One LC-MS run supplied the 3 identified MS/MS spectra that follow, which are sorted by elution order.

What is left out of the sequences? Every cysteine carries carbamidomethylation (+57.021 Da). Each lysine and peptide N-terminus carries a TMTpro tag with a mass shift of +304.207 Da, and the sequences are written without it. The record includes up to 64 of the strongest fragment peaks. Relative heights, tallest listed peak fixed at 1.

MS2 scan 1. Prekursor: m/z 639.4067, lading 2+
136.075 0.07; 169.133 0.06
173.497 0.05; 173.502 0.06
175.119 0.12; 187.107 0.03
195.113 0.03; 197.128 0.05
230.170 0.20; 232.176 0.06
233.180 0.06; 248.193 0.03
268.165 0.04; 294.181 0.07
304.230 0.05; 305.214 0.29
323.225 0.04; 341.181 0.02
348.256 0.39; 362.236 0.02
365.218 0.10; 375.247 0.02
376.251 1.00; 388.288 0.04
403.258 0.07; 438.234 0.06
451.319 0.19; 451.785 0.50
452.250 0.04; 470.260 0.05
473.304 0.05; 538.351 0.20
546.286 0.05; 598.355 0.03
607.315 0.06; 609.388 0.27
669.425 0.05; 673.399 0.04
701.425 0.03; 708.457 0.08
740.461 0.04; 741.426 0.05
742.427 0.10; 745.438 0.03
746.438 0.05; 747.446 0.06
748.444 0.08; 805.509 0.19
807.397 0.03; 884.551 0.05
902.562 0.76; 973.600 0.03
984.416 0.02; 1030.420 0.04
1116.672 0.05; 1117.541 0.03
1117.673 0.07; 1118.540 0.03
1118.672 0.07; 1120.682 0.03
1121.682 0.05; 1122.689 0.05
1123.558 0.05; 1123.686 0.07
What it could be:
#1 APPVASK	fairly high, 90%
Matched intensity: 67%
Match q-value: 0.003
Precursor neutral mass: 1276.799 Da
Fragment ions: b1 376.25, y6 902.56, y6^2+ 451.79, a1 348.26, intact tag 305.21, y3 609.39, y2 538.35, y1 451.32, y5 805.51, int(PPVA) 365.22, y4 708.46, int(PPV) 294.18, y5^2+ 403.26, int(PV-CO) 169.13, y6-H2O 884.55, b4 669.43, b2 473.30, int(PV) 197.13, int(PPVAS) 452.25, b5 740.46, int(PVA) 268.17, int(PP) 195.11

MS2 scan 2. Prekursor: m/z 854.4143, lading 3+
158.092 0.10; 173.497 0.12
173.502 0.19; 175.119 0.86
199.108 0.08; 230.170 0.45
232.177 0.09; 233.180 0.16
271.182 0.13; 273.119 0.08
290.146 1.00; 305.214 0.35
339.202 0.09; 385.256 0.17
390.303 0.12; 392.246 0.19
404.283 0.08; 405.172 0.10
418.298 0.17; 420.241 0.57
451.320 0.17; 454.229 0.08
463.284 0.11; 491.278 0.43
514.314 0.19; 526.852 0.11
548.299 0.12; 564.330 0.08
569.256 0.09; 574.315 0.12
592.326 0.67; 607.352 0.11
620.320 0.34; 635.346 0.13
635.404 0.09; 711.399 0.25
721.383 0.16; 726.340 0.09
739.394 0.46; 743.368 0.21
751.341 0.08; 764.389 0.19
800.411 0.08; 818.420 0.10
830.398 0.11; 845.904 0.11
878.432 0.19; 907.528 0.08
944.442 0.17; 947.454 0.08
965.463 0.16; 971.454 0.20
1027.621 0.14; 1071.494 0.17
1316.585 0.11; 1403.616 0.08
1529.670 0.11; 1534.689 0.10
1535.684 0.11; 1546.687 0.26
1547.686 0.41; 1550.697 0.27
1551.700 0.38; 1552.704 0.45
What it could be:
#1 DAEPTLEEGEEEEEERPLR	fairly high, 85%
#2 anything else	very low, 15%
Matched intensity: 34%
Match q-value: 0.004
Precursor neutral mass: 2560.221 Da
Fragment ions: y1 175.12, a3 592.33, b1 420.24, b2 491.28, intact tag 305.21, b3 620.32, y16^2+ 971.45, a1 392.25, y3 385.26, y18^2+ 1071.49, y4^2+ 271.18, a2 463.28, b5 818.42, y1-NH3 158.09, b5-H2O 800.41, y12^2+ 751.34

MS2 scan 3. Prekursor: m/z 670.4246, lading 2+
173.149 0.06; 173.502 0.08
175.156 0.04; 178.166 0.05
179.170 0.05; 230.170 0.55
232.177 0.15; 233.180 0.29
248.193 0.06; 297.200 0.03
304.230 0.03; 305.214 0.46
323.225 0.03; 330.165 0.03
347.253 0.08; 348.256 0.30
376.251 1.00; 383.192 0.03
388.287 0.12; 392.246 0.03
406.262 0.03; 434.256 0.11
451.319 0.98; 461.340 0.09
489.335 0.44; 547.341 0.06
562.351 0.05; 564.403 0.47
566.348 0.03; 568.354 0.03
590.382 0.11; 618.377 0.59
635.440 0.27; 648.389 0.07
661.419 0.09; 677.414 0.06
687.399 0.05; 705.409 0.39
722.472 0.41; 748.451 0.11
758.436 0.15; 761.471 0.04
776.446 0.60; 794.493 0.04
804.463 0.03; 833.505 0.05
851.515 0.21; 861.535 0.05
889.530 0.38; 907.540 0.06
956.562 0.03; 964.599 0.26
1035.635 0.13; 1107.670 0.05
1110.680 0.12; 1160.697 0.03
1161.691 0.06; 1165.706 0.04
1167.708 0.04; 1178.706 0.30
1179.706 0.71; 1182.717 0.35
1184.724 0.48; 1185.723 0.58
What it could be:
#1 ALESALK	fairly high, 90%
Matched intensity: 59%
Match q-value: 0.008
Precursor neutral mass: 1338.835 Da
Fragment ions: b1 376.25, y1 451.32, b5 776.45, b3 618.38, y2 564.40, intact tag 305.21, b2 489.34, y4 722.47, b4 705.41, b6 889.53, a1 348.26, y3 635.44, y6 964.60, y5 851.52, b5-H2O 758.44, a3 590.38, a5 748.45, a2 461.34, prec-H2O^2+ 661.42, a4 677.41, a6 861.54, b4-H2O 687.40, y5-H2O 833.51, int(LES) 330.17

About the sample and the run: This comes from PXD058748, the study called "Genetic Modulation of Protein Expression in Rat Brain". The sample derives from Rattus norvegicus. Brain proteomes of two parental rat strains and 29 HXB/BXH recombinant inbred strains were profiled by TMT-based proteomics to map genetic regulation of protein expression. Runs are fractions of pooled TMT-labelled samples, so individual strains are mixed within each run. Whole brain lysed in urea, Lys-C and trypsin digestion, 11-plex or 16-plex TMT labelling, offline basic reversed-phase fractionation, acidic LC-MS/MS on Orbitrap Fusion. Experimental condition: material: whole brain. Enzyme used for proteolysis: trypsin. The mass spectrometer used was Orbitrap Fusion, with HCD as the fragmentation method.